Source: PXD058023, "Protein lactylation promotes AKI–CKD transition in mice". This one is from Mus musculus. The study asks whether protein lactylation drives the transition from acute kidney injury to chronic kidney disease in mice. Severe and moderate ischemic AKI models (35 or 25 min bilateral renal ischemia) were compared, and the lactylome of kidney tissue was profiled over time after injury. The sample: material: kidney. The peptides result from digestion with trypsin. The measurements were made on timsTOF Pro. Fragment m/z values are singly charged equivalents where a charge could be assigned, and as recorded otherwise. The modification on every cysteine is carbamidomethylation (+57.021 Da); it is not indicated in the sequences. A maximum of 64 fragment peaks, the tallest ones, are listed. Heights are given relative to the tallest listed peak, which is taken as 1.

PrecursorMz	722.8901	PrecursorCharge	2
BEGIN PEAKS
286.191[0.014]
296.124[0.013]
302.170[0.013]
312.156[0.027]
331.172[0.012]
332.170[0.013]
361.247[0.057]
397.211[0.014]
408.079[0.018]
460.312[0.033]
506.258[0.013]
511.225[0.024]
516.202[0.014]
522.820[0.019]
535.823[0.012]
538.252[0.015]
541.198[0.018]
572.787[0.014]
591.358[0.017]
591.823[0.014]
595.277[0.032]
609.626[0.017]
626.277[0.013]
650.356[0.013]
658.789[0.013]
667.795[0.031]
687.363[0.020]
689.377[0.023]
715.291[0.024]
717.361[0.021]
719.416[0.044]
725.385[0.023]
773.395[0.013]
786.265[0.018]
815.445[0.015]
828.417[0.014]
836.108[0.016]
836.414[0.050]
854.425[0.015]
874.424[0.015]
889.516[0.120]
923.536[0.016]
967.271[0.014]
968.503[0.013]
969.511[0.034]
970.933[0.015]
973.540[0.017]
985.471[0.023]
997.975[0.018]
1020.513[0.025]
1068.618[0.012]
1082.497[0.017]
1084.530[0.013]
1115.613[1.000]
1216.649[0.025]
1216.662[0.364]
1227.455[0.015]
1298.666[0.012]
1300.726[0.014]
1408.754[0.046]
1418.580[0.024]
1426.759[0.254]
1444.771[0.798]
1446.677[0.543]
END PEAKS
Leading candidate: EVTPEGLQMVK[+86.0368]K
Match probability: 85%
Elemental formula: C63H109N15O21S
Monoisotopic mass: 1443.7643 Da
Error: +0.9 ppm
Species: Mus musculus
Observed mass: 1443.766 Da
Peaks accounted for:
BEGIN PEAKS
286.191[0.014] = unassigned
296.124[0.013] = unassigned
302.170[0.013] = a3
312.156[0.027] = b3-H2O
331.172[0.012] = unassigned
332.170[0.013] = unassigned
361.247[0.057] = y2
397.211[0.014] = int(PEGL)
408.079[0.018] = unassigned
460.312[0.033] = y3
506.258[0.013] = unassigned
511.225[0.024] = unassigned
516.202[0.014] = unassigned
522.820[0.019] = unassigned
535.823[0.012] = unassigned
538.252[0.015] = b5-H2O
541.198[0.018] = unassigned
572.787[0.014] = unassigned
591.358[0.017] = y4
591.823[0.014] = unassigned
595.277[0.032] = b6-H2O
609.626[0.017] = unassigned
626.277[0.013] = unassigned
650.356[0.013] = unassigned
658.789[0.013] = unassigned
667.795[0.031] = unassigned
687.363[0.020] = unassigned
689.377[0.023] = unassigned
715.291[0.024] = unassigned
717.361[0.021] = unassigned
719.416[0.044] = y5
725.385[0.023] = unassigned
773.395[0.013] = unassigned
786.265[0.018] = unassigned
815.445[0.015] = unassigned
828.417[0.014] = unassigned
836.108[0.016] = unassigned
836.414[0.050] = b8-H2O
854.425[0.015] = b8
874.424[0.015] = unassigned
889.516[0.120] = y7
923.536[0.016] = unassigned
967.271[0.014] = unassigned
968.503[0.013] = unassigned
969.511[0.034] = unassigned
970.933[0.015] = unassigned
973.540[0.017] = unassigned
985.471[0.023] = b9
997.975[0.018] = unassigned
1020.513[0.025] = unassigned
1068.618[0.012] = unassigned
1082.497[0.017] = unassigned
1084.530[0.013] = b10
1115.613[1.000] = y9
1216.649[0.025] = unassigned
1216.662[0.364] = y10
1227.455[0.015] = unassigned
1298.666[0.012] = b11
1300.726[0.014] = unassigned
1408.754[0.046] = unassigned
1418.580[0.024] = unassigned
1426.759[0.254] = unassigned
1444.771[0.798] = precursor
1446.677[0.543] = unassigned
END PEAKS